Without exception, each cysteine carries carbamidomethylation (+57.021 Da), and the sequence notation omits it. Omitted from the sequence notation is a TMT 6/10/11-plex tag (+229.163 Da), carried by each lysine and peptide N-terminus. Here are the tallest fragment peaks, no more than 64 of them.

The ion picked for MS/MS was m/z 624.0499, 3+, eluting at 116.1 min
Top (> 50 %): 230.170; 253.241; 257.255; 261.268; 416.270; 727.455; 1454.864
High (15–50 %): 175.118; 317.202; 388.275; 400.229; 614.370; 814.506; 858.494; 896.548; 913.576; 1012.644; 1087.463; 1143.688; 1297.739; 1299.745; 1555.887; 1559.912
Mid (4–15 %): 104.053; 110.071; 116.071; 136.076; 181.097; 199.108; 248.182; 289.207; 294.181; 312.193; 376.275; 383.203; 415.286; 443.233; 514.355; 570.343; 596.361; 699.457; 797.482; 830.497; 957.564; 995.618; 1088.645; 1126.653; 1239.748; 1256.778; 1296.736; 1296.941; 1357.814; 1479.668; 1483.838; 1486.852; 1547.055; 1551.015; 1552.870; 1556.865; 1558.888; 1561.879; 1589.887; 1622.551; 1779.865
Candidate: SVPTLMVVGKPQR
P(correct): 0.99
Modifications: only the fixed ones | Formula: C78[13C]8H150N20[15N]2O21S | Theoretical neutral mass: 1869.1276 Da | Error: +0.2 ppm | Explained intensity: 58% | Bond coverage: 10 of 12 | Taxon: Mytilus galloprovincialis | Precursor neutral mass: 1869.128 Da | Order taken from the database: G9-K10, P11-Q12
Peak annotations: 104.053: immonium M, 175.118: y1, 181.097: PT-18 internal, 199.108: PT internal, 230.170: tag ion, 289.207: a1, 294.181: PTL-18 internal, 312.193: PTL internal, 317.202: b1, 383.203: y3-17, 388.275: a2, 400.229: y3, 415.286: GK internal, 416.270: b2, 443.233: PTLM internal, 514.355: VGK internal, 596.361: b4-18, 614.370: b4, 699.457: a5, 727.455: b5, 797.482: y5-17, 814.506: y5, 830.497: a6, 858.494: b6, 896.548: y6-17, 913.576: y6, 957.564: b7, 995.618: y7-17, 1012.644: y7, 1126.653: y8-17, 1143.688: y8, 1239.748: y9-17, 1256.778: y9, 1357.814: y10, 1454.864: y11

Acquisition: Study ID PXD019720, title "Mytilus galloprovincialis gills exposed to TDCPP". The specimen is from Mytilus galloprovincialis. Experimental condition: run type: fraction series; material: gills; mixed conditions: control, solvent control (acetone) and TDCPP 10 µg/L at 7 and 28 days; extract: high pH reversed-phase peptide fraction; fraction: fraction 8. Protease for the digest: trypsin. Measured on LTQ Orbitrap Elite.